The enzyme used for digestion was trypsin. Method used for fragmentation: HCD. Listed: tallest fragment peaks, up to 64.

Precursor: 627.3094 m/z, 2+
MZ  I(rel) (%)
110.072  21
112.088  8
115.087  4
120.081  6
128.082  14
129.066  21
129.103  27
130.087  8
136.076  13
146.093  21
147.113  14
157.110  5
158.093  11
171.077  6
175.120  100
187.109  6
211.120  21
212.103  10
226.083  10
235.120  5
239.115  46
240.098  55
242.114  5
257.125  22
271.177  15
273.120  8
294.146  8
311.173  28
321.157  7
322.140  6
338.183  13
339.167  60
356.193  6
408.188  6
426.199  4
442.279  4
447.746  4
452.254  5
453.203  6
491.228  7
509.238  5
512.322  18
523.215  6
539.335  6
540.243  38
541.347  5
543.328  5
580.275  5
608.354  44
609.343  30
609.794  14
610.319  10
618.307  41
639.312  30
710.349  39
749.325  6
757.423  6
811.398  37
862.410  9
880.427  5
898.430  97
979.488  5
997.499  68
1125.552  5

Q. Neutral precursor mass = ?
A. Evaluating 2 × (m/z − 1.00728) gives 1252.604 Da.

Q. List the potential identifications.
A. QQVSTAVSYDR (99%)

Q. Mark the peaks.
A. 175.120 [y1 +R] | 540.243 [y4 +SYD] | 639.312 [y5 +V] | 710.349 [y6 +A] | 811.398 [y7 +T] | 898.430 [y8 +S] | 997.499 [y9 +V] | 1125.552 [y10 +Q] | 257.125 [b2 +QQ] | 356.193 [b3 +V] | 157.110 [y1-H2O] | 158.093 [y1-NH3] | 273.120 [y2-NH3] | 523.215 [y4-NH3] | 880.427 [y8-H2O] | 979.488 [y9-H2O] | 239.115 [b2-H2O] | 240.098 [b2-NH3] | 338.183 [b3-H2O] | 339.167 [b3-NH3] | 426.199 [b4-NH3] | 618.307 [p-H2O 2+] | 187.109 [internal VS] | 112.088 [immonium R-NH3] | 136.076 [immonium Y]

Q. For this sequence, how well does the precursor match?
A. The mass error is -0.4 ppm, as the calculated m/z is 627.3097.

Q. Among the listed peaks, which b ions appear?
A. b2 and b3.

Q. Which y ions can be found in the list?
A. y1, y4, y5, y6, y7, y8, y9 and y10.